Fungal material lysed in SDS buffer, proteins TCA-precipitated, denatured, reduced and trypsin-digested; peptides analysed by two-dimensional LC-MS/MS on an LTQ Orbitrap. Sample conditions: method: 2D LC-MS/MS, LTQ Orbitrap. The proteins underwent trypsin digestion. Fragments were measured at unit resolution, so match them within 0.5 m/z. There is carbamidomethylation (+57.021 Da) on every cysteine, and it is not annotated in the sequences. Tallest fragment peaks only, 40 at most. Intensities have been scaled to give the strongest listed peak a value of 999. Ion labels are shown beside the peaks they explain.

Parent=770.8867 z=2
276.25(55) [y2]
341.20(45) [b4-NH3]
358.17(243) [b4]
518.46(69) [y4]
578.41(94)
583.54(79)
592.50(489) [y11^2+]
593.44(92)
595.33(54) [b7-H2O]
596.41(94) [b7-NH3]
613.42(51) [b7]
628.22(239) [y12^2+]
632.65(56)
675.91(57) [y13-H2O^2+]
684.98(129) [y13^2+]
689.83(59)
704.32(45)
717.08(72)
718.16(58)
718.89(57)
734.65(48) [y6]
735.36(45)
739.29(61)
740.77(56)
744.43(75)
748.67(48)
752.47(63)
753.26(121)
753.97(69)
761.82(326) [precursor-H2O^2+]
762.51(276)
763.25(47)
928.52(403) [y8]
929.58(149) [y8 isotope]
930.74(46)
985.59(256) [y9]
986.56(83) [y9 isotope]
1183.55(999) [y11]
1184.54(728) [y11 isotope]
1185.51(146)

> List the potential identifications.
TANAPTGPPSELETR 99%

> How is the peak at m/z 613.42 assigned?
m/z 613.42 = b7; the first 7 residues (TANAPTG), charge 1+.